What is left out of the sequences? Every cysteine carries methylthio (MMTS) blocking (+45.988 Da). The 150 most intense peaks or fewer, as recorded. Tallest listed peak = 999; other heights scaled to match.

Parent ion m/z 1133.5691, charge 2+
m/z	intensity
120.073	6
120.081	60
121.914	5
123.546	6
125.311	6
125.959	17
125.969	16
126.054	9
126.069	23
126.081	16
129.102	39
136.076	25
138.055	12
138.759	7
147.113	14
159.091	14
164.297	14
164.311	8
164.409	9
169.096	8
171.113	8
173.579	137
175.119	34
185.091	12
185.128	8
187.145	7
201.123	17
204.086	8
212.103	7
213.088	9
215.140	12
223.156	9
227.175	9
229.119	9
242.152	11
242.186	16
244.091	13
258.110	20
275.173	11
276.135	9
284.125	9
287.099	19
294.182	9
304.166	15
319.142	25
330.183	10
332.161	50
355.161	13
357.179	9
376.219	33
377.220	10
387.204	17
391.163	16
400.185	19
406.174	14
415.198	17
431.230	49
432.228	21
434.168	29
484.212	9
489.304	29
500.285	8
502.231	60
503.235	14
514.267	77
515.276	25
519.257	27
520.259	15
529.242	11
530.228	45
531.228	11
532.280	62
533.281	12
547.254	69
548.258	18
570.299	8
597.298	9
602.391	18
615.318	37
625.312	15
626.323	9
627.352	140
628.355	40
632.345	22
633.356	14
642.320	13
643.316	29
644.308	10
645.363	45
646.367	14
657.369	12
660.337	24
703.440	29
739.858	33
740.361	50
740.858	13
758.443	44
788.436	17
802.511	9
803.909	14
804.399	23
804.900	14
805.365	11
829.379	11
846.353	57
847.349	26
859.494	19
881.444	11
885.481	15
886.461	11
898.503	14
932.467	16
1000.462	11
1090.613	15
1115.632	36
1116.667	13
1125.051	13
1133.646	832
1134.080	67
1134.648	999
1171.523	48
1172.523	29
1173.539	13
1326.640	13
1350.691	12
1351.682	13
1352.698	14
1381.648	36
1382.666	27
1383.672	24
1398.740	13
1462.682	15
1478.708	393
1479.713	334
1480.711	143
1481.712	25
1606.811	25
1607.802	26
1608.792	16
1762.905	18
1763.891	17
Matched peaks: {"175.119": "y1", "846.353": "y6", "1171.523": "y9", "1381.648": "y11", "1478.708": "y12", "739.858": "y12^2", "1606.811": "y13", "803.909": "y13^2", "229.119": "b2", "400.185": "b4", "547.254": "b5", "660.337": "b6", "788.436": "b7", "885.481": "b8", "529.242": "b5-H2O", "530.228": "b5-NH3", "642.320": "b6-H2O", "643.316": "b6-NH3", "758.443": "b14-H2O^2", "201.123": "a2", "519.257": "a5", "632.345": "a6", "1125.051": "p-NH3^2", "287.099": "int. DGN", "319.142": "int. GNF", "432.228": "int. GNFL", "434.168": "int. DGNF", "570.299": "int. PLDLM", "120.081": "immonium F", "520.259": "a5 iso1", "531.228": "b5-NH3 iso1", "548.258": "b5 iso1", "740.361": "y12^2 iso1", "740.858": "y12^2 iso2", "847.349": "y6 iso1", "1172.523": "y9 iso1", "1479.713": "y12 iso1", "1480.711": "y12 iso2", "1481.712": "y12 iso3", "1607.802": "y13 iso1", "1608.792": "y13 iso2"}
Match: LDGNFLKPPIPLDLMMCFR
Posterior probability: 0.99
Also possible: none
Molecular formula: C103H164N24O25S4 | Mass error: +2.4 ppm | Bonds covered: 9 of 18 | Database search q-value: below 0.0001 | Taxon: Mus musculus

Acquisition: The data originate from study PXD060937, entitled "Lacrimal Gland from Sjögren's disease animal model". The sample comes from Mus musculus. Lacrimal glands lysed in 8 M urea buffer, sonicated; 200 µg protein digested with trypsin/Lys-C on S-Trap; nanoLC (C18, 120 min gradient) on Orbitrap Fusion, DDA top-20 HCD, label-free quantitation. The peptides come from proteins digested with trypsin. Mass spectrometer: Orbitrap Fusion ETD. Fragmentation method: HCD.